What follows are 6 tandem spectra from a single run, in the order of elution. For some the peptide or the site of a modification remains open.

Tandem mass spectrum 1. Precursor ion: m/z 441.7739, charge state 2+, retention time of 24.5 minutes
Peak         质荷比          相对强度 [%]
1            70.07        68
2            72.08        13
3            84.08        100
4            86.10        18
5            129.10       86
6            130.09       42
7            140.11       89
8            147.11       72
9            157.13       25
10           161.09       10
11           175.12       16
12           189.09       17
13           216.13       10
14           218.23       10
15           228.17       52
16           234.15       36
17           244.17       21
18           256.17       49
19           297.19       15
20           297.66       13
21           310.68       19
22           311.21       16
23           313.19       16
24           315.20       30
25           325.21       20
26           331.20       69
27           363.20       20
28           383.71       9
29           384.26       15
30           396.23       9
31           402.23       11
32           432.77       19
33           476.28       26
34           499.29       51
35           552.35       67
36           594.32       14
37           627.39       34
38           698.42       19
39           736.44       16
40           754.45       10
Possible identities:
1. K[+56.0262]AKPAPSK (low, 55%)
2. [+56.0262]-KAKPAPSK (very low, 30%)
Positional isomers that this scan does not fully resolve.
Matched peaks, taking the likeliest candidate: Imm-P at 70.07, Imm-K-NH3 at 84.08, y1-H2O at 129.10, y1-NH3 at 130.09, y1 at 147.11, a1 at 157.13, y2-H2O at 216.13, a2 at 228.17, y2 at 234.15, b2 at 256.17, internal-AKP at 297.19, y3-H2O at 313.19, b6^2 at 325.21, y3 at 331.20, b3 at 384.26, y4 at 402.23, prec-H2O^2 at 432.77, y5 at 499.29, b5 at 552.35, y6 at 627.39, y7 at 698.42, b7 at 736.44

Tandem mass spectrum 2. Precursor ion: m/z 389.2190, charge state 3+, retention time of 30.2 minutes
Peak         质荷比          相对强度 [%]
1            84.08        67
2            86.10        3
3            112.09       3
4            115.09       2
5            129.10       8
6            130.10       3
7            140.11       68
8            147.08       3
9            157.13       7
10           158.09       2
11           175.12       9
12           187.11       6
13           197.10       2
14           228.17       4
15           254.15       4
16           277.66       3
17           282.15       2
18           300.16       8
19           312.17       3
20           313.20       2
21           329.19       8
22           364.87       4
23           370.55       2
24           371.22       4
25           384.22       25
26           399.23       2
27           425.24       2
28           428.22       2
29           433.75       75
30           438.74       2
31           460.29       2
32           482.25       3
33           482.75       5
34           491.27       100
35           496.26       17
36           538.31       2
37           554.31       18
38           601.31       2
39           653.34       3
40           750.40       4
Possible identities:
1. K[+56.0262]DVGRPQPGR (medium, 75%)
2. [+56.0262]-KDVGRPQPGR (very low, 15%)
Positional isomers that this scan does not fully resolve.
Matched peaks, taking the likeliest candidate: Imm-R-NH3 at 112.09, a1 at 157.13, y1-NH3 at 158.09, y1 at 175.12, y5^2 at 277.66, b2-H2O at 282.15, b2 at 300.16, y3-NH3 at 312.17, internal-VGR at 313.20, y3 at 329.19, y7^2 at 384.22, b3 at 399.23, y8^2 at 433.75, y9^2 at 491.27, y5 at 554.31, y7-NH3 at 750.40

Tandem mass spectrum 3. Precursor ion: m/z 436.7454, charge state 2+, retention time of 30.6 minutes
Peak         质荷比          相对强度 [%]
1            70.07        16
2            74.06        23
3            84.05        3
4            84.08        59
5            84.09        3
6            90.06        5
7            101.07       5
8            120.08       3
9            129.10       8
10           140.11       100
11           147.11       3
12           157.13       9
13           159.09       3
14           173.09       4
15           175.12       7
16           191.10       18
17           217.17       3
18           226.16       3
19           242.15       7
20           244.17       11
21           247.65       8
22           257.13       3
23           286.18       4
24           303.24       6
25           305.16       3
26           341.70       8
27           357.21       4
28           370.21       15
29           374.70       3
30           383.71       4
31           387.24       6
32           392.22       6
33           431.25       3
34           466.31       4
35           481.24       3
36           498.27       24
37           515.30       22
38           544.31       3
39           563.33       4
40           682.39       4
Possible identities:
1. K[+56.0262]GQQK[+56.0262]TA (low, 45%)
2. [+56.0262]-KGQQK[+56.0262]TA (very low, 35%)
3. something unlisted (very low, 20%)
Positional isomers that this scan does not fully resolve.
Matched peaks, taking the likeliest candidate: Imm-T at 74.06, Imm-Q-NH3 at 84.05, y1 at 90.06, Imm-Q at 101.07, a1 at 157.13, y2-H2O at 173.09, y2 at 191.10, b2 at 242.15, b5^2 at 341.70, y3-H2O at 357.21, b3 at 370.21, b6-NH3^2 at 383.71, b6^2 at 392.22, b4-NH3 at 481.24, b4 at 498.27, b5 at 682.39

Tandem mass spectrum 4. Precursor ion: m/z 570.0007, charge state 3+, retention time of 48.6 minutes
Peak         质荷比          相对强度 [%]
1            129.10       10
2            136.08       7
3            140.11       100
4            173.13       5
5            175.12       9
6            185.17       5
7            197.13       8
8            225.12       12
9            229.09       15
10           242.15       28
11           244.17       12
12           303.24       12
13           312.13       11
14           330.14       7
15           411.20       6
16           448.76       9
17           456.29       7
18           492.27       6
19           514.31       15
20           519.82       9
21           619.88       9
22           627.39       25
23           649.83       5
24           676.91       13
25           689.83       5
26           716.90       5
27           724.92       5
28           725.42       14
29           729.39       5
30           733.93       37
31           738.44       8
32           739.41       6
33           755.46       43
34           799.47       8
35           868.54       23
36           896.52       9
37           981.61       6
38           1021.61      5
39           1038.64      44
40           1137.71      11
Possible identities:
1. GK[+56.0262]NNTVGLIQLNRPK (fairly high, 90%)
Matched peaks: y1-H2O at 129.10, b2-NH3 at 225.12, internal-NN at 229.09, b2 at 242.15, y2 at 244.17, internal-NNT-H2O at 312.13, internal-NNT at 330.14, y4 at 514.31, y9^2 at 519.82, y11^2 at 619.88, y5 at 627.39, y12^2 at 676.91, y13-H2O^2 at 724.92, y13-NH3^2 at 725.42, y13^2 at 733.93, y6 at 755.46, y7 at 868.54, y8 at 981.61, y9 at 1038.64, y10 at 1137.71

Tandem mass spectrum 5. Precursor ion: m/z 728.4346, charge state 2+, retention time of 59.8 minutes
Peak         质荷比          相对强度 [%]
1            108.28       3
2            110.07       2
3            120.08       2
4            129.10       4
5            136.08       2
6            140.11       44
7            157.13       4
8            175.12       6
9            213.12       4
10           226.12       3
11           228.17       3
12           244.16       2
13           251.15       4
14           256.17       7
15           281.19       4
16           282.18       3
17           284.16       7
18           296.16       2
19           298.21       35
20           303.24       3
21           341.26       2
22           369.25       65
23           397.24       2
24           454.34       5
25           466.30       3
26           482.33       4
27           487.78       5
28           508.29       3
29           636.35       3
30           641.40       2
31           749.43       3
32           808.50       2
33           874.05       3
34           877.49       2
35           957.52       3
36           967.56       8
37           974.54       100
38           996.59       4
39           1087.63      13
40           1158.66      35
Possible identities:
1. IK[+56.0262]AIPQLQGYLR (fairly high, 90%)
Matched peaks: Imm-Y at 136.08, y1 at 175.12, internal-PQ at 226.12, internal-K[+56.0262]A-CO at 228.17, internal-K[+56.0262]A at 256.17, b2-NH3 at 281.19, internal-AIP at 282.18, b2 at 298.21, a3 at 341.26, b3 at 369.25, a4 at 454.34, internal-K[+56.0262]AIP at 466.30, b4 at 482.33, y8^2 at 487.78, y4 at 508.29, y5 at 636.35, y6 at 749.43, y7 at 877.49, y8-NH3 at 957.52, y8 at 974.54, y9 at 1087.63, y10 at 1158.66

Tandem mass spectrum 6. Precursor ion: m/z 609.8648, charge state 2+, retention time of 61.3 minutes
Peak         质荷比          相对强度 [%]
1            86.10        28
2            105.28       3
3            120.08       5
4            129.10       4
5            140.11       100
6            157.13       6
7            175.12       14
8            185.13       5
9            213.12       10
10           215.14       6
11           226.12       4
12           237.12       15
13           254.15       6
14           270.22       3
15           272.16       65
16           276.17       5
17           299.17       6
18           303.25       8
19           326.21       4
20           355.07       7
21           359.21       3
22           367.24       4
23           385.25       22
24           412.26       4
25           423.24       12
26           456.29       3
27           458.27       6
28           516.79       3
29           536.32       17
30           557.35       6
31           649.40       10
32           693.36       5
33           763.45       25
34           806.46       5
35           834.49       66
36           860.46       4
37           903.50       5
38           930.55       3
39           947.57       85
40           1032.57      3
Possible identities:
1. SK[+56.0262]LANILFTR (fairly high, 90%)
Matched peaks: Imm-L/I at 86.10, Imm-F at 120.08, internal-LA-CO at 157.13, y1 at 175.12, internal-LA at 185.13, b2-H2O at 254.15, b2 at 272.16, y2 at 276.17, internal-LAN at 299.17, b3-H2O at 367.24, b3 at 385.25, internal-LANI at 412.26, y3 at 423.24, y4 at 536.32, y9-H2O^2 at 557.35, y5 at 649.40, y6 at 763.45, y7 at 834.49, y8-NH3 at 930.55, y8 at 947.57

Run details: Material from Homo sapiens was analysed. The study asks how pediatric glioma histone H3.3 mutations (K27M, G34R, G34V) affect histone modifications alongside aberrant DNA repair. U2OS cells expressing SNAP-tagged wild-type or mutant H3.3 were extracted, and histone bands were profiled for post-translational modifications by label-free LC-MS/MS, with solvent blanks included. The sample: strain: U2OS; material: cells (histone gel bands from total extract). The proteins had been digested by trypsin. Spectra were acquired by HCD fragmentation; the instrument was Q Exactive HF.